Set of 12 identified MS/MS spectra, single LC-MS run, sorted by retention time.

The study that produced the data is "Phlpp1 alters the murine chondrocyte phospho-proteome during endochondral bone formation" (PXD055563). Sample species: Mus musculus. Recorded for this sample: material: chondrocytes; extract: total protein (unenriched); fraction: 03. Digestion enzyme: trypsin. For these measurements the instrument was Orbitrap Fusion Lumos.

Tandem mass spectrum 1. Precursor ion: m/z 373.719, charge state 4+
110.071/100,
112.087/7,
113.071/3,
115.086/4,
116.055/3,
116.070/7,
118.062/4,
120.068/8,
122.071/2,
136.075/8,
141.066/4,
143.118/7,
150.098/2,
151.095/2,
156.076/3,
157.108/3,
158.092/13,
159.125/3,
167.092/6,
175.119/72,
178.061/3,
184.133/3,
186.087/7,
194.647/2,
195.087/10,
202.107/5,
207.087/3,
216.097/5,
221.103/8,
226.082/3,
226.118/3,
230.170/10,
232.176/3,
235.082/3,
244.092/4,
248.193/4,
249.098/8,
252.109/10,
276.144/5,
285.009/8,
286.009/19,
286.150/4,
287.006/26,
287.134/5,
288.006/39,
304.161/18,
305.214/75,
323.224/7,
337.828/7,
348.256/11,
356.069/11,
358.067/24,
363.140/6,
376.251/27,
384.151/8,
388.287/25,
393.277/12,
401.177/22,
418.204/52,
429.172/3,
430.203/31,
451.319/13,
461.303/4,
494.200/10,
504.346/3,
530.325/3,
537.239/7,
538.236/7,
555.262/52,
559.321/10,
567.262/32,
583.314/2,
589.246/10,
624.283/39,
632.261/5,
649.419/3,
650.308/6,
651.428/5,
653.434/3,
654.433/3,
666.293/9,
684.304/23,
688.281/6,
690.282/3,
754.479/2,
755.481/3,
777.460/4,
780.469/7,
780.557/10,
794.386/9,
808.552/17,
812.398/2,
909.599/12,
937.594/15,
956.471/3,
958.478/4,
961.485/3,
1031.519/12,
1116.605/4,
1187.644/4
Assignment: [TMTpro]-AK[TMTpro]EHNER 0.99
Theoretical neutral mass: 1490.8451 Da | Intensity explained: 49%
Annotation: 110.071 immonium H; 305.214 whole tag; 175.119 y1; 418.204 y3; 555.262 y4; 376.251 b1; 684.304 y5; 401.177 y3-NH3; 304.161 y2; 808.552 b2; 937.594 b3; 158.092 y1-NH3; 909.599 a3; 348.256 a1; 780.557 a2; 252.109 internal-HN; 666.293 y5-H2O; 538.236 y4-NH3; 112.087 immonium R-NH3; 287.134 y2-NH3; 216.097 internal-NE-CO; 286.150 y2-H2O; 244.092 internal-NE; 1116.605 y6; 226.082 internal-NE-H2O; 157.108 y1-H2O

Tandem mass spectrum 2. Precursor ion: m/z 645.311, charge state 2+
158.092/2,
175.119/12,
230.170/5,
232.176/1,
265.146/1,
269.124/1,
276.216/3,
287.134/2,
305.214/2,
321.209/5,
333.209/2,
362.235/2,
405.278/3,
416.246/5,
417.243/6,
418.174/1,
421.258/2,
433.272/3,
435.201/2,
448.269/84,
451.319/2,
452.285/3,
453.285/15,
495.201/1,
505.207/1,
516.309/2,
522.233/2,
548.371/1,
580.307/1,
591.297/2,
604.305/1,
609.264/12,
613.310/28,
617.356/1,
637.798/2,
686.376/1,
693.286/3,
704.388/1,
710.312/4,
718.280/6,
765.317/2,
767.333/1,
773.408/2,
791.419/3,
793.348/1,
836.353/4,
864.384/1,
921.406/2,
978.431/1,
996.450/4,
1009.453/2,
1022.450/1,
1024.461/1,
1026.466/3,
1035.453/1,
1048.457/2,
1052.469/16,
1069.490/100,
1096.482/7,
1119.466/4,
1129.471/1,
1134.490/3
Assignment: [TMTpro]-GAM[Oxidation]TSSMER 0.90
Theoretical neutral mass: 1288.6076 Da | Intensity explained: 23%
Annotation: 613.310 prec-CH4SO^2+; 609.264 y5; 175.119 y1; 710.312 y6; 433.272 b2; 405.278 a2; 791.419 b6-CH4SO; 693.286 y6-NH3; 362.235 b1; 305.214 whole tag; 522.233 y4; 158.092 y1-NH3; 516.309 b3-CH4SO; 435.201 y3; 287.134 y2-NH3; 704.388 b5-CH4SO; 418.174 y3-NH3; 793.348 y7-CH4SO; 864.384 y8-CH4SO; 580.307 b3; 617.356 b4-CH4SO; 505.207 y4-NH3

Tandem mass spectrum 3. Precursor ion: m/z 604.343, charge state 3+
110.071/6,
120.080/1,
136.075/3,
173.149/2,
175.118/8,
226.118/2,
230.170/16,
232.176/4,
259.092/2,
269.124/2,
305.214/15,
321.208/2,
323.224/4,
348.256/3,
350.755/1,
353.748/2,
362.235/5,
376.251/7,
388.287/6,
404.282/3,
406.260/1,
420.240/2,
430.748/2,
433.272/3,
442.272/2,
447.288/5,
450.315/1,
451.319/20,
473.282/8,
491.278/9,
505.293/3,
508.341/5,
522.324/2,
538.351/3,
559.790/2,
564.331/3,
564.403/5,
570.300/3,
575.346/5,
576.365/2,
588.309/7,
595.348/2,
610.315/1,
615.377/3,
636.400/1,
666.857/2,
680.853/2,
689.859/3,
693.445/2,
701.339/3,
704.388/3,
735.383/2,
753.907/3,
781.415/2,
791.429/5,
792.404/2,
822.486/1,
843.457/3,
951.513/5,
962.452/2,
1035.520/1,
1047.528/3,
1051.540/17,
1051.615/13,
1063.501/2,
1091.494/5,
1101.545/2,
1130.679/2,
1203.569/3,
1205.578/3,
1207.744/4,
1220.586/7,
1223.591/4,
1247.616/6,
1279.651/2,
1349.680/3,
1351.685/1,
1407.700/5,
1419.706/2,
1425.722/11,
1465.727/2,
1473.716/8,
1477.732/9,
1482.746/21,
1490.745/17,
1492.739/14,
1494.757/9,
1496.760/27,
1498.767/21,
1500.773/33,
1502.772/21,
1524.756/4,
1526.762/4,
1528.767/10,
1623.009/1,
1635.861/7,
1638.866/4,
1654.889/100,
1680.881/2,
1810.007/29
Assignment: [TMTpro]-AAQEREEELK[TMTpro] 0.90
Theoretical neutral mass: 1810.0082 Da | Intensity explained: 12%
Annotation: 451.319 y1; 305.214 whole tag; 376.251 b1; 1247.616 b8; 575.346 b3; 564.403 y2; 447.288 b2; 704.388 b4; 843.457 b5-NH3; 348.256 a1; 693.445 y3; 559.790 b7^2+; 430.748 b5^2+; 680.853 b9^2+; 1101.545 b7-NH3; 822.486 y4

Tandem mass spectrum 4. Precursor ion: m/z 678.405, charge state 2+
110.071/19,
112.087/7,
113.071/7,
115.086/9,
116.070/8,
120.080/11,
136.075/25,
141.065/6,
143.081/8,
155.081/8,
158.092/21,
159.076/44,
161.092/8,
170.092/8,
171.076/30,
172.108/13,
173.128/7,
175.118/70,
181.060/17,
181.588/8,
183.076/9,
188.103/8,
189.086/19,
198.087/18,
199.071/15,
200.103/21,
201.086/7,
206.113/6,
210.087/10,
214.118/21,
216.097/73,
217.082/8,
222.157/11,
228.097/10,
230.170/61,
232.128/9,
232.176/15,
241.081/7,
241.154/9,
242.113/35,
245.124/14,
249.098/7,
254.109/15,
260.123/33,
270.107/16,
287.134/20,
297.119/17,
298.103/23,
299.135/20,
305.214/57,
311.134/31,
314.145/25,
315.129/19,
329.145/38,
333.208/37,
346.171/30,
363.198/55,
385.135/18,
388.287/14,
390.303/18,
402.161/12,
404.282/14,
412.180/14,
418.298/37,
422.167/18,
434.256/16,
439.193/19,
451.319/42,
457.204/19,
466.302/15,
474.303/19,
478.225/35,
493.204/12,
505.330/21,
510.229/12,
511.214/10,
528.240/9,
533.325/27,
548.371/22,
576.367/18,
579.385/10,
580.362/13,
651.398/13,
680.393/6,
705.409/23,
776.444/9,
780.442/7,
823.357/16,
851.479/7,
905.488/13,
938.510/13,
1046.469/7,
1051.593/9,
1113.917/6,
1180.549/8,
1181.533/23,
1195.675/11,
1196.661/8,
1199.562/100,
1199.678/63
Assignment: [TMTpro]-LSAEAEK[TMTpro] 0.90
Theoretical neutral mass: 1354.7953 Da | Intensity explained: 16%
Annotation: 305.214 whole tag; 451.319 y1; 418.298 b1; 705.409 b4; 548.371 a3; 505.330 b2; 390.303 a1; 576.367 b3; 905.488 b6; 938.510 y6; 580.362 y2; 651.398 y3; 776.444 b5; 780.442 y4; 851.479 y5

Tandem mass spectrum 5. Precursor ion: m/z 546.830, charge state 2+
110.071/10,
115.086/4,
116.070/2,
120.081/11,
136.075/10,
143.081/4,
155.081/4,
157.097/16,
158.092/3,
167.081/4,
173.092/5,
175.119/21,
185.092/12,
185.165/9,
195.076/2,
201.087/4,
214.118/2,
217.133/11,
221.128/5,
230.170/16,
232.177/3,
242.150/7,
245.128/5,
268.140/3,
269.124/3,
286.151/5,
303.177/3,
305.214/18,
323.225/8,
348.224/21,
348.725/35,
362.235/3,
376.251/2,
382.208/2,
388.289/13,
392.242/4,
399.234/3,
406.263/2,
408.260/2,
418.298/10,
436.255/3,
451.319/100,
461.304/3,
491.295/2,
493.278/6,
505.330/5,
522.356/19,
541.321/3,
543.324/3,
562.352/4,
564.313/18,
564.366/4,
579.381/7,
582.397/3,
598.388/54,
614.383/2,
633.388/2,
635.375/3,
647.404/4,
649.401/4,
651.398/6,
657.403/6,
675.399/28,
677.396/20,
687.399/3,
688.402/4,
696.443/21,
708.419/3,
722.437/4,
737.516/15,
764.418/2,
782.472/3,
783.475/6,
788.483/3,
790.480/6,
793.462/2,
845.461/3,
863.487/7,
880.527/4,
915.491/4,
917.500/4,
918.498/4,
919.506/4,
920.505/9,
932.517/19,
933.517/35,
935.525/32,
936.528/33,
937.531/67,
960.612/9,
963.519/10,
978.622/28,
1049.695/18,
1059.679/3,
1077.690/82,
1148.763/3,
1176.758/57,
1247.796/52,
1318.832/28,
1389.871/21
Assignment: [TMTpro]-MGALLQR 0.90
Theoretical neutral mass: 1091.6446 Da | Intensity explained: 10%
Annotation: 175.119 y1; 677.396 b4; 564.313 b3; 305.214 whole tag; 790.480 b5; 493.278 b2; 657.403 y6; 286.151 y2-NH3; 649.401 a4; 436.255 b1; 158.092 y1-NH3; 399.234 y3-NH3; 303.177 y2; 408.260 a1

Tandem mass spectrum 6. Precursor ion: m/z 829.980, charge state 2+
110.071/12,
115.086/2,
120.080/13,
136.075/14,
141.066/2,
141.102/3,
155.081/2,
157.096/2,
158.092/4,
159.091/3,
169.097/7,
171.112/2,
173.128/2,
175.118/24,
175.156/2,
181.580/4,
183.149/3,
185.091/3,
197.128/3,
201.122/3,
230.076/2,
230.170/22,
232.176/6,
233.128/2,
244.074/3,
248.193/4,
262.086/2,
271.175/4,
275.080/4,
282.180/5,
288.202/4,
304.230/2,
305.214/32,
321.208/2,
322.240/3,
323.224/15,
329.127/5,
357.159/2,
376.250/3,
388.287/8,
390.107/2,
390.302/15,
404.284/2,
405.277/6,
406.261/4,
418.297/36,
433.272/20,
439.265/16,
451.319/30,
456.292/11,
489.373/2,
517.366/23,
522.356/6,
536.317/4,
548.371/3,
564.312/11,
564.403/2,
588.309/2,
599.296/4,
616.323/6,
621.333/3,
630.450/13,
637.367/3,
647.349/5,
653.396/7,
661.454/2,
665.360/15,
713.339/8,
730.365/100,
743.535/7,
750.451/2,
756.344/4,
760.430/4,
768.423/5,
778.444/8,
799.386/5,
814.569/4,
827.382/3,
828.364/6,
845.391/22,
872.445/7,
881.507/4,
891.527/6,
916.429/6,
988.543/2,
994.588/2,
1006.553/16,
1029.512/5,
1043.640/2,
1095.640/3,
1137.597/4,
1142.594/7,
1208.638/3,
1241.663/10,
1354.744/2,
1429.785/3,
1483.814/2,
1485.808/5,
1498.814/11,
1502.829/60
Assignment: [TMTpro]-QMTLLDMAK[TMTpro] 0.99
Theoretical neutral mass: 1657.9392 Da | Intensity explained: 24%
Annotation: 305.214 whole tag; 451.319 y1; 433.272 b1; 1006.553 b6; 665.360 b3; 564.312 b2; 778.444 b4; 653.396 y3; 405.277 a1; 522.356 y2; 891.527 b5; 768.423 y4; 647.349 b3-H2O; 881.507 y5; 536.317 a2; 1137.597 b7; 760.430 b4-H2O; 637.367 a3; 1208.638 b8; 1095.640 y7; 994.588 y6; 750.451 a4; 988.543 b6-H2O

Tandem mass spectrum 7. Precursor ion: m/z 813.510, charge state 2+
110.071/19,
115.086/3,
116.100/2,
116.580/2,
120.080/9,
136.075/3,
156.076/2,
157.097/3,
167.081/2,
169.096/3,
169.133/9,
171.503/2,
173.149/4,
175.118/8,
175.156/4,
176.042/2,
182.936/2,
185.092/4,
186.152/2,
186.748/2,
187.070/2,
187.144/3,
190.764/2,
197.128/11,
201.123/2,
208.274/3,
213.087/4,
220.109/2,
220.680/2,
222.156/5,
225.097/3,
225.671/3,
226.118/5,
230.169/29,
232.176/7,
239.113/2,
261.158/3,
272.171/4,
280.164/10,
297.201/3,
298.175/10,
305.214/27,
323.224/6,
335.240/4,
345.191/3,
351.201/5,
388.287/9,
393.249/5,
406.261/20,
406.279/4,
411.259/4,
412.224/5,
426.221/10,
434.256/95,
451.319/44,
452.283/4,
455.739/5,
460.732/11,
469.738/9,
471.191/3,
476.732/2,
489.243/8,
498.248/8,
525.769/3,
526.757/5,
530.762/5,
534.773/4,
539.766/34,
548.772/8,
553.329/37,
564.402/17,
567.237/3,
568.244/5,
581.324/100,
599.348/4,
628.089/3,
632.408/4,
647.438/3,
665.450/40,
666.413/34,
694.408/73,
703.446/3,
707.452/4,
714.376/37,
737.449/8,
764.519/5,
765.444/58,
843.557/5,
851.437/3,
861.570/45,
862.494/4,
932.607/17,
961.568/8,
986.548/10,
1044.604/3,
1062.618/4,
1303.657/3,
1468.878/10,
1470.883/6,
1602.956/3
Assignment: [TMTpro]-EFIAPVTLK[TMTpro] 0.99
Theoretical neutral mass: 1625.0049 Da | Intensity explained: 64%
Annotation: 581.324 b2; 434.256 b1; 694.408 b3; 765.444 b4; 861.570 y5; 451.319 y1; 665.450 y3; 553.329 a2; 666.413 a3; 305.214 whole tag; 406.261 a1; 564.402 y2; 932.607 y6; 197.128 internal-PV; 280.164 internal-PVT-H2O; 298.175 internal-PVT; 169.133 internal-PV-CO; 120.080 immonium F; 737.449 a4; 961.568 b6; 764.519 y4; 843.557 y5-H2O; 411.259 internal-PVTL; 862.494 b5; 1062.618 b7; 647.438 y3-H2O; 1044.604 b7-H2O; 261.158 internal-FI; 169.096 internal-AP; 201.123 internal-VT

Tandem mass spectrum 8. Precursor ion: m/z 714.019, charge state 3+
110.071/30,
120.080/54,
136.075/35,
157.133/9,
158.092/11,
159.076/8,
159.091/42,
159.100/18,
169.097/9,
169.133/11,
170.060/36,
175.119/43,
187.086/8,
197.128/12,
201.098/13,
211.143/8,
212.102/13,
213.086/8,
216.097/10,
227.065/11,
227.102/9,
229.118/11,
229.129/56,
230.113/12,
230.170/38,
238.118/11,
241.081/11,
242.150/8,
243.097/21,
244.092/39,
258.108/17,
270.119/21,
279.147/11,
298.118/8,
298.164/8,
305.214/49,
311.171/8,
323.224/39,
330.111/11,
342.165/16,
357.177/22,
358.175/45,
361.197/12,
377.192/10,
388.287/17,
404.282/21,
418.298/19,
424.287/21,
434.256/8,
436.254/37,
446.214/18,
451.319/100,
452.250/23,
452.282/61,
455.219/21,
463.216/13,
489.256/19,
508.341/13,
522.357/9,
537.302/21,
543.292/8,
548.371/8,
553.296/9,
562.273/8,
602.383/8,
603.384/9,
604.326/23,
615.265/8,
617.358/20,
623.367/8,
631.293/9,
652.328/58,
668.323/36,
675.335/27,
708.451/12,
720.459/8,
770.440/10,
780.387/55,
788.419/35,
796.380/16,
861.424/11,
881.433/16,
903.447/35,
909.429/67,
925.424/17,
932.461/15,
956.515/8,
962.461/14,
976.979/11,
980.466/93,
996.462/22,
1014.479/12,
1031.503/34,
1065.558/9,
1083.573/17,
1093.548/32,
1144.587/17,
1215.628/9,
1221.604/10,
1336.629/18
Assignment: [TMTpro]-M[Oxidation]TDQEAIQDLWQWR 0.99
Theoretical neutral mass: 2139.0380 Da | Intensity explained: 24%
Annotation: 305.214 whole tag; 175.119 y1; 159.091 immonium W; 668.323 b3; 903.447 y6; 788.419 y5; 1031.503 y7; 675.335 y4; 604.326 b3-CH4SO; 452.250 b1; 996.462 b6; 489.256 y3; 925.424 b5; 1144.587 y8; 796.380 b4; 932.461 b6-CH4SO; 361.197 y2; 1014.479 y7-NH3; 158.092 y1-NH3; 861.424 b5-CH4SO; 1215.628 y9; 553.296 b2

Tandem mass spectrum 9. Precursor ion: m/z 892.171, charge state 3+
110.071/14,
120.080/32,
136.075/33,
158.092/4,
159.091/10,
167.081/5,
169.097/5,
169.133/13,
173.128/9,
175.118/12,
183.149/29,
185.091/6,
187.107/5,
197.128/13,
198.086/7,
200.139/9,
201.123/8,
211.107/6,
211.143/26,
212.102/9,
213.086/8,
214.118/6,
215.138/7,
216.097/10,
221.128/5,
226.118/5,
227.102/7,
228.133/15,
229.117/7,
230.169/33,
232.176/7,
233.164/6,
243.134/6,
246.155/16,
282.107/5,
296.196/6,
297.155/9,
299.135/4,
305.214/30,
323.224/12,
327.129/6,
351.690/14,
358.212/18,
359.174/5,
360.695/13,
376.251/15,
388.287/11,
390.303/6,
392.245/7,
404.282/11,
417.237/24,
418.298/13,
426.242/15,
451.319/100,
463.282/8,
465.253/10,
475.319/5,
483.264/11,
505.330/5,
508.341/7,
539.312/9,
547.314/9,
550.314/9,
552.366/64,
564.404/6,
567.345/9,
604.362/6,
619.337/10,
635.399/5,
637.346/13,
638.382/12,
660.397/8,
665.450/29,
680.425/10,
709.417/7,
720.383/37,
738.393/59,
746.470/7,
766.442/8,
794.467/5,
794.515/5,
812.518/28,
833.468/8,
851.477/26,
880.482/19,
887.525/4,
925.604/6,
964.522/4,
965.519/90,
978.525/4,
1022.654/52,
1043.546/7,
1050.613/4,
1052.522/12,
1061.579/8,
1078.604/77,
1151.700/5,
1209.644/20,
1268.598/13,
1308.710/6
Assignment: [TMTpro]-ASSSTINLMVNTEPLFLTK[TMTpro] 0.99
Theoretical neutral mass: 2673.4908 Da | Intensity explained: 61%
Annotation: 451.319 y1; 965.519 b7; 1078.604 b8; 552.366 y2; 738.393 b5; 1022.654 y6; 720.383 b5-H2O; 120.080 immonium F; 305.214 whole tag; 665.450 y3; 183.149 internal-PL-CO; 812.518 y4; 851.477 b6; 211.143 internal-PL; 1209.644 b9; 358.212 internal-PLF; 376.251 b1; 228.133 internal-IN; 197.128 internal-TI-H2O; 637.346 b4; 216.097 internal-NT; 619.337 b4-H2O; 200.139 internal-IN-CO; 550.314 b3; 567.345 y7-H2O^2+; 463.282 b2; 1061.579 b8-NH3; 833.468 b6-H2O; 198.086 internal-NT-H2O; 227.102 internal-EP; 215.138 internal-TI; 214.118 internal-VN; 925.604 y5; 1308.710 b10; 1151.700 y7; 794.515 y4-H2O; 359.174 internal-NLM; 1050.613 a8

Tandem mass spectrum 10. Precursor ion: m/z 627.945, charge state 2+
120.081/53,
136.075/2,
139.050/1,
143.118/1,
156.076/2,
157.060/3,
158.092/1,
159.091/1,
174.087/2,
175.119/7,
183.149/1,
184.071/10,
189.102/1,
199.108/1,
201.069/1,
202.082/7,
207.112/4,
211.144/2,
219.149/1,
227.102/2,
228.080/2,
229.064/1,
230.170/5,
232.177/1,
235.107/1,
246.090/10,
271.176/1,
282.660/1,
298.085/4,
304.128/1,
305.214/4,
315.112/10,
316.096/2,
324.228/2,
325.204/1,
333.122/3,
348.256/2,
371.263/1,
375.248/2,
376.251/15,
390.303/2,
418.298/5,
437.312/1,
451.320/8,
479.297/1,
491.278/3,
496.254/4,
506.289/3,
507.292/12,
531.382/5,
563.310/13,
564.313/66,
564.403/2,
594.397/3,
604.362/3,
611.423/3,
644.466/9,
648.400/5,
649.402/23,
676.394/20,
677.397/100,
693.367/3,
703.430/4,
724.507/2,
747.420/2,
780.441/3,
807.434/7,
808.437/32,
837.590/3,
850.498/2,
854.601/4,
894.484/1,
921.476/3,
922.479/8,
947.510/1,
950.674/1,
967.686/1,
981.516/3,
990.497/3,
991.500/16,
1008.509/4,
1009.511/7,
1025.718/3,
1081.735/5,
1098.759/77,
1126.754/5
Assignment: [TMTpro]-LLLPLLLR 0.90
Theoretical neutral mass: 1253.8760 Da | Intensity explained: 7%
Annotation: 644.466 b3; 175.119 y1; 531.382 b2; 418.298 b1; 305.214 whole tag; 854.601 b5; 837.590 y7; 594.397 y5-NH3; 611.423 y5; 390.303 a1; 724.507 y6; 271.176 y2-NH3; 967.686 b6; 158.092 y1-NH3
Probably co-isolated: [TMTpro]-ADIVFLLDGSINFR, 3+, precursor 628.69. Ions: 491.278 b2; 604.362 b3; 693.367 y6; 703.430 b4; 850.498 b5; 921.476 y8

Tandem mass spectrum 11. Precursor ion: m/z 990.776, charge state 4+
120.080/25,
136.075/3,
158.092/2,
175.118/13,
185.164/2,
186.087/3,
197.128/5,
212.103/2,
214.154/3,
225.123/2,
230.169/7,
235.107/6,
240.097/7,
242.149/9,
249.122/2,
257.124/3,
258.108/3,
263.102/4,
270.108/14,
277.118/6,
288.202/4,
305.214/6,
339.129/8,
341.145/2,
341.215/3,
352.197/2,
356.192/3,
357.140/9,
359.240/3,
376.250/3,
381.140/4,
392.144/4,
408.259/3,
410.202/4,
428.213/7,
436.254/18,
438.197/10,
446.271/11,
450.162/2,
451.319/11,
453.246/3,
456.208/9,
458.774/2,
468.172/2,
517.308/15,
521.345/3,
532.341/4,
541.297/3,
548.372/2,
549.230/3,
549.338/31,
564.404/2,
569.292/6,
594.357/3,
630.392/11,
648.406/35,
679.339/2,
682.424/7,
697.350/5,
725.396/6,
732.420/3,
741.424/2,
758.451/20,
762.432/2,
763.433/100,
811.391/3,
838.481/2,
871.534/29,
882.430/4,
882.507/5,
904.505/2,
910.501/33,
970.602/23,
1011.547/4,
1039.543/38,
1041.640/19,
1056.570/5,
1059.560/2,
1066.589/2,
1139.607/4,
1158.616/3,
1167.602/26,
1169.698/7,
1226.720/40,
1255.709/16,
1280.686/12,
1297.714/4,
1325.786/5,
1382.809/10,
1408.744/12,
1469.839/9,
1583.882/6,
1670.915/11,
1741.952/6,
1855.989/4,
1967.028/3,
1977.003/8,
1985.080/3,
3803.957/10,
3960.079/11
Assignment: [TMTpro]-MLVDFEQLQPGDSVIQNASNSGVGQAVIQIASALR 0.99
Theoretical neutral mass: 3959.0747 Da | Intensity explained: 79%
Annotation: 763.433 b4; 1226.720 y12; 1039.543 b6; 648.406 b3; 910.501 b5; 549.338 b2; 871.534 y8; 1167.602 b7; 120.080 immonium F; 970.602 y9; 758.451 y7; 1041.640 y10; 436.254 b1; 517.308 y5; 270.108 internal-PGD; 175.118 y1; 1280.686 b8; 1408.744 b9; 3960.079 prec; 1670.915 y17; 630.392 y6; 446.271 y4; 1382.809 y14; 1469.839 y15; 456.208 internal-PGDSV; 357.140 internal-PGDS; 242.149 internal-QL; 240.097 internal-EQ-H2O; 1169.698 y11; 277.118 internal-FE; 569.292 internal-PGDSVI; 235.107 internal-DF-CO; 305.214 whole tag; 1583.882 y16; 1741.952 y18; 882.507 a5; 1325.786 y13; 288.202 y2; 1855.989 y19; 1139.607 a7; 1011.547 a6; 263.102 internal-DF; 392.144 internal-DFE; 521.345 a2; 356.192 internal-IQN; 408.259 a1; 258.108 internal-EQ; 1967.028 y20-NH3; 257.124 internal-GQA; 359.240 y3; 186.087 internal-NA; 214.154 internal-QL-CO; 341.215 internal-VIQ; 741.424 y7-NH3; 249.122 internal-FE-CO; 158.092 y1-NH3

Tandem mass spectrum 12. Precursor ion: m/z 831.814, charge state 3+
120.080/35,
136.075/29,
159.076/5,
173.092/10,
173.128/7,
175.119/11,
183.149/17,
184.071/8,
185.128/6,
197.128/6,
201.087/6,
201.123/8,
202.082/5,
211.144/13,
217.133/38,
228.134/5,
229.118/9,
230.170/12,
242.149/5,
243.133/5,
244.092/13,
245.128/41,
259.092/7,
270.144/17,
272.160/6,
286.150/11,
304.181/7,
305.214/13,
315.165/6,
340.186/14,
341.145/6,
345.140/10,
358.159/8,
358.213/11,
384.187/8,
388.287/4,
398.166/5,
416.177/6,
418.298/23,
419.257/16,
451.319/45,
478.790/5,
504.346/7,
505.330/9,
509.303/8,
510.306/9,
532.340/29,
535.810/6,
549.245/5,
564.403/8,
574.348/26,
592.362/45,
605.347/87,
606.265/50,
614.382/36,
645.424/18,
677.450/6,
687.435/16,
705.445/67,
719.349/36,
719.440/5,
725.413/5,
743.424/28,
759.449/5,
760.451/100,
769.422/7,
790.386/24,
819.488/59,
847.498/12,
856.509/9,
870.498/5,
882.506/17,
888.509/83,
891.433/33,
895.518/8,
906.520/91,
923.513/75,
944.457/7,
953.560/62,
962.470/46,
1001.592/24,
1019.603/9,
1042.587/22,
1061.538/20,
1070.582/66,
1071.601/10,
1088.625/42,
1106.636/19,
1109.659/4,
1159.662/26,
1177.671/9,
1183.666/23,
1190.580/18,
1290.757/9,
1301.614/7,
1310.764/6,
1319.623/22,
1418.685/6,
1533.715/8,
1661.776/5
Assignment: [TMTpro]-NLIDYFIPFLPLEYK[TMTpro] 0.99
Theoretical neutral mass: 2492.4216 Da | Intensity explained: 33%
Annotation: 760.451 b4; 923.513 b5; 1070.582 b6; 953.560 y5; 451.319 y1; 614.382 y2; 120.080 immonium F; 136.075 immonium Y; 532.340 b2; 743.424 y3; 1183.666 b7; 1042.587 a6; 645.424 b3; 419.257 b1; 340.186 internal-PLE; 305.214 whole tag; 358.213 internal-FIP; 856.509 y4; 895.518 a5; 504.346 a2; 1310.764 y8; 725.413 y3-H2O